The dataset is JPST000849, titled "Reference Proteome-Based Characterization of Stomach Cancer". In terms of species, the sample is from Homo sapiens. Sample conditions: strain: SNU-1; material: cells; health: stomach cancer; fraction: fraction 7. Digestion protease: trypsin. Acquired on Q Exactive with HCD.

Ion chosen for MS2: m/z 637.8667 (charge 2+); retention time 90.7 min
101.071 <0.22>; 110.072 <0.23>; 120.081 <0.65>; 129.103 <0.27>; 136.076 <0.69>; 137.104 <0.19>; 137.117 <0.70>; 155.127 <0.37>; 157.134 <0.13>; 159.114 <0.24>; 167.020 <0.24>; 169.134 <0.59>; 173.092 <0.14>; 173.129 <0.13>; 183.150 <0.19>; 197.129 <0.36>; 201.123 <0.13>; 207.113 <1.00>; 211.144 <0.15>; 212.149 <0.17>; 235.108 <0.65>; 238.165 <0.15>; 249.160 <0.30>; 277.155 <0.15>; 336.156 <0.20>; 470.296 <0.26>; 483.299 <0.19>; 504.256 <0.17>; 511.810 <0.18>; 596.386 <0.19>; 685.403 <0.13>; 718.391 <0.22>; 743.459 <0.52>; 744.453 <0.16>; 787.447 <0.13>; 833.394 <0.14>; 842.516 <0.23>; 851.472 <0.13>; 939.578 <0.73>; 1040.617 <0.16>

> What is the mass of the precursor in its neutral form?
Subtract 1.00728 from the m/z and multiply the result by 2: 1273.719 Da.

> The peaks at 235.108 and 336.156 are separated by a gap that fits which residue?
The spacing comes out at 101.048. That corresponds to threonine (T), residue mass 101.048.

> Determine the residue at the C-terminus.
K (lysine).

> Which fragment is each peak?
[(155.127, "y1 +K(+8)"), (483.299, "y5"), (596.386, "y6 +L"), (743.459, "y7 +F"), (842.516, "y8 +V"), (939.578, "y9 +P"), (470.296, "y9²⁺"), (1040.617, "y10 +T"), (235.108, "b2 +SF"), (336.156, "b3 +T"), (137.117, "y1-H2O"), (511.810, "y10-H2O²⁺"), (207.113, "a2"), (169.134, "int(PV-CO)"), (197.129, "int(PV)"), (120.081, "F immonium")]

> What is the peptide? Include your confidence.
SFTPVFLGSALK(+8)
Confidence: 0.99
Alternatives: -